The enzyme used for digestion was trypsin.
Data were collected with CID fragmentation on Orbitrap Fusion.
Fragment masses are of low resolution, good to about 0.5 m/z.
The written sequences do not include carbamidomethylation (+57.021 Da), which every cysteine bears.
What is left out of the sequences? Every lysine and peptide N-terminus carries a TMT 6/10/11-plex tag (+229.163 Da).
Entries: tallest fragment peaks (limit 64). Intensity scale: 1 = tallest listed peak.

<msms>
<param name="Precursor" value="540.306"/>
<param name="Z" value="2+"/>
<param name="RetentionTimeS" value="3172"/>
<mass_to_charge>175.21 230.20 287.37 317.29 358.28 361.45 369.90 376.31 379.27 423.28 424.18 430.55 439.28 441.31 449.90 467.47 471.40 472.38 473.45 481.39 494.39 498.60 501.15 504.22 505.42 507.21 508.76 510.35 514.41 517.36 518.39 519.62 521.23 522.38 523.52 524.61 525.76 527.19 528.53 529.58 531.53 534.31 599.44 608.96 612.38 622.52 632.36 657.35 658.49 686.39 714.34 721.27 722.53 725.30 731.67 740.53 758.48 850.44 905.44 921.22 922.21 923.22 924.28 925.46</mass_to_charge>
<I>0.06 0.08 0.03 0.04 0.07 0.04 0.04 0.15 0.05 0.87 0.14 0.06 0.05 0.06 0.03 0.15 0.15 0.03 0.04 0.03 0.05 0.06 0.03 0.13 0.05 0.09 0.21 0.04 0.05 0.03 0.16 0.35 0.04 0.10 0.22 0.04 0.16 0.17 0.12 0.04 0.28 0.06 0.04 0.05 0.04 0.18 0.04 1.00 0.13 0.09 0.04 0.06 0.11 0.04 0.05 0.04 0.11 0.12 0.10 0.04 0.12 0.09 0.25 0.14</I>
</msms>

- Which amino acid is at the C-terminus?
  Arginine (R)

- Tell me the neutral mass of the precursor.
  M = (m/z − 1.00728) × 2 = 1078.597 Da.

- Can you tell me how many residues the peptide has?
  8 amino acid residues.

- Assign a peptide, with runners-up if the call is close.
  - GAIADTFR	0.98

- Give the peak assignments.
  b5 at 657.35, y3 at 423.28, precursor-H2O^2+ at 531.53, b3 at 471.40, y3 isotope at 424.18, b5 isotope at 658.49, b6 at 758.48, y6 at 722.53, b7 at 905.44, b2 at 358.28, y1 at 175.21, a4 at 514.41, y4-NH3 at 521.23, b6-H2O at 740.53, b3 isotope at 472.38, b1 at 287.37

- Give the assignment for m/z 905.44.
  The peak at m/z 905.44 is b7: the first 7 residues (GAIADTF), charge 1+.

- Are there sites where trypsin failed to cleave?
  No site was missed.

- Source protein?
  Protein Wnt-8b (WNT8B, Q93098), residues 232 to 239.